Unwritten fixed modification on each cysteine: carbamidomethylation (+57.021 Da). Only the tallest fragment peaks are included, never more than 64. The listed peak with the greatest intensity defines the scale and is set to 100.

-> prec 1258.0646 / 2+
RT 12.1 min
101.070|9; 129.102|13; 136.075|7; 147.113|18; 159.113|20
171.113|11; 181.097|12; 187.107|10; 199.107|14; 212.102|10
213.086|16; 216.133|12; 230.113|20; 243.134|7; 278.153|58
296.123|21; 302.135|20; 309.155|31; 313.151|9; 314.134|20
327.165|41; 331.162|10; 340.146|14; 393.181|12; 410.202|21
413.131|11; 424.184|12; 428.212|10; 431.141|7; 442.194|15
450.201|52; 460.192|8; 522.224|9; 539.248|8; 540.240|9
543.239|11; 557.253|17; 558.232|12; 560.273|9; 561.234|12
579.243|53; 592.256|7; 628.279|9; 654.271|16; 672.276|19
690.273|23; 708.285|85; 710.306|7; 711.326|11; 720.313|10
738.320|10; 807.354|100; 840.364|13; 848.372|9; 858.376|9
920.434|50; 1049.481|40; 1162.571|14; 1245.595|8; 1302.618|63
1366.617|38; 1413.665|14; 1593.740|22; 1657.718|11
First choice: SVDPTQTEYQGM[+15.9949]IEIVEEGDMK, very strong
Modifications: oxidation on M12
Chemical formula: C105H167N25O42S2
Calculated mass: 2514.1142 Da
Bonds covered: 14 of 21
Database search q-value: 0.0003
Assigned peaks: 807.354 y7, 708.285 y6, 1302.618 y12-CH4SO, 278.153 y2, 579.243 y5, 450.201 y4, 920.434 y8, 327.165 PTQ internal, 1049.481 y9, 1366.617 y12, 309.155 PTQ-H2O internal, 690.273 y6-H2O, 1593.740 y14-CH4SO, 296.123 DPT-H2O internal, 230.113 TQ internal, 159.113 a2, 302.135 b3, 314.134 DPT internal, 147.113 y1, 557.253 PTQTE internal, 213.086 DP internal, 442.194 DPTQ internal, 199.107 PT internal, 1162.571 y10, 129.102 y1-H2O, 840.364 b8-H2O, 393.181 y3, 561.234 y5-H2O, 181.097 PT-H2O internal, 711.326 b7-H2O, 171.113 PT-CO internal, 428.212 PTQT internal, 187.107 b2, 212.102 TQ-H2O internal, 720.313 PTQTEY internal, 331.162 TQT internal, 101.070 imm Q, 858.376 b8, 313.151 TQT-H2O internal, 1245.595 y11-CH4SO, 431.141 EEGD internal, 136.075 imm Y, 243.134 IE internal

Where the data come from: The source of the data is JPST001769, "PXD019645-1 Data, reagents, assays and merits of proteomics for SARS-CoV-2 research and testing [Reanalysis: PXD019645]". Cleavage enzyme: trypsin. Which instrument? Orbitrap Fusion Lumos.